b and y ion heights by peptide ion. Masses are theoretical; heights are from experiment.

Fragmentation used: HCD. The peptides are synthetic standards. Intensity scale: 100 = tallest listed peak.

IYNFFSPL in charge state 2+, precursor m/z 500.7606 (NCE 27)
132.102 6 y1
229.155 100 y2
277.155 5 b2
316.187 16 y3
391.198 10 b3
538.266 7 b4
772.366 4 b6

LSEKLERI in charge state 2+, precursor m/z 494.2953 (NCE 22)
132.102 100 y1
201.123 4 b2
288.203 2 y2
329.716 2 y5++
330.166 2 b3
394.237 9 y6++
417.246 4 y3
437.753 53 y7++
458.261 2 b4
530.330 11 y4
571.345 2 b5
658.425 7 y5
700.388 1 b6
787.467 6 y6

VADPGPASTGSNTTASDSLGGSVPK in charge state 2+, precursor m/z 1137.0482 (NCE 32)
147.113 7 y1
171.113 3 b2
244.166 100 y2
286.140 14 b3
343.234 9 y3
383.193 2 b4
430.266 3 y4
440.214 10 b5
487.287 8 y5
537.267 3 b6
544.309 22 y6
608.304 16 b7
610.312 1 y13++
657.393 5 y7
695.336 9 b8
744.425 20 y8
796.384 6 b9
833.400 1 y18++
853.405 4 b10
859.452 8 y9
917.445 20 y20++
940.437 2 b11
945.956 6 y21++
946.484 24 y10
994.482 95 y22++
1017.521 15 y11
1051.995 8 y23++
1054.480 2 b12
1118.569 14 y12
1155.528 1 b13
1219.616 11 y13
1256.575 1 b14
1327.612 2 b15
1333.659 9 y14
1420.691 8 y15
1477.713 22 y16
1529.671 1 b17
1578.761 16 y17
1665.793 13 y18
1736.830 2 y19
1833.882 4 y20
1890.904 2 y21
1987.957 1 y22